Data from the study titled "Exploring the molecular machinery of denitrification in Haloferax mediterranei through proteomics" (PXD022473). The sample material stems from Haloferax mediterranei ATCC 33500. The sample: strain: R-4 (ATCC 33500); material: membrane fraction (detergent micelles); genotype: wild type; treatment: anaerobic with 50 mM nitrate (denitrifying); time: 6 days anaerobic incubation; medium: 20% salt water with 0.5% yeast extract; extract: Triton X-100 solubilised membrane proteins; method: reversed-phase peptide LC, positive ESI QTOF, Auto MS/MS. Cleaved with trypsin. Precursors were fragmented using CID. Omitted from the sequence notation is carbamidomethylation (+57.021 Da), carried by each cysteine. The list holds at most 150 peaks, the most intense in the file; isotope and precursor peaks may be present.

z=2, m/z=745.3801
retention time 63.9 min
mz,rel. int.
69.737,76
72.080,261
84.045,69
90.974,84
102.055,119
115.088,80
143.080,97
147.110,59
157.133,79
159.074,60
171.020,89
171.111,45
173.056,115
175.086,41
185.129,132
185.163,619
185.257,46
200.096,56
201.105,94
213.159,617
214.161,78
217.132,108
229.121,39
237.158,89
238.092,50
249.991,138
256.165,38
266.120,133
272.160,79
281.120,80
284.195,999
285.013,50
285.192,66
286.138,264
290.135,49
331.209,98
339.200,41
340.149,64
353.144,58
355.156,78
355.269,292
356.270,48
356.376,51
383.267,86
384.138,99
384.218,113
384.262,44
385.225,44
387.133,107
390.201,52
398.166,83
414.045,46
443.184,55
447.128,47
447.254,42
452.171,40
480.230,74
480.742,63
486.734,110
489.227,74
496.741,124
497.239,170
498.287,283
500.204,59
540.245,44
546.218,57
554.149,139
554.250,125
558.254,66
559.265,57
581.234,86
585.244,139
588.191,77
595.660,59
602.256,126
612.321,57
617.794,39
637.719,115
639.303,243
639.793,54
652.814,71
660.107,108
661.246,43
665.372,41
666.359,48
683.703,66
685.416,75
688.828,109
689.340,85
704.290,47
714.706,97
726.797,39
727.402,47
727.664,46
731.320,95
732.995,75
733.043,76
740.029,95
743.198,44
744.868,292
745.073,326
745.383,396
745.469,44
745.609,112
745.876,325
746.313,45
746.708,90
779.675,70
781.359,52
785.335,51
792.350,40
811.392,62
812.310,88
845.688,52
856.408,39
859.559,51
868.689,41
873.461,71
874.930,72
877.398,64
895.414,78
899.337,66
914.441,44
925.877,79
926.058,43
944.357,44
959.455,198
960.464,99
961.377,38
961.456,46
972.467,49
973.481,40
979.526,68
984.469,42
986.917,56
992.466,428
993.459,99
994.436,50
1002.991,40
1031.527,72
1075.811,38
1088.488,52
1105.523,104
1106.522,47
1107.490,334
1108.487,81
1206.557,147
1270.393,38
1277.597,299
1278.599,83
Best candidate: IVAVDPDDAFSNVK, 0.99
Modifications: none | Error: -0.3 ppm | Share of listed intensity explained: 37% | Cleavages seen: 8 of 13 | Precursor neutral mass: 1488.746 Da | Residues whose order the peaks leave open: D7-F10, S11-V13
Peak labels: imm V = 72.08, y1 = 147.11, int. VA = 171.11, a2 = 185.16, b2 = 213.16, b2 13C = 214.16, b3 = 284.20, int. AVD = 286.14, a4 = 355.27, a4 13C = 356.27, b4 = 383.27, y4 = 447.25, y9++ = 496.74, b5 = 498.29, int. PDDAF = 546.22, y10++ = 554.25, y12++ = 639.30, y13++ = 688.83, y8-H2O = 877.40, y8 = 895.41, y9 = 992.47, y10 = 1107.49, y10 13C = 1108.49, y11 = 1206.56, y12 = 1277.60, y12 13C = 1278.60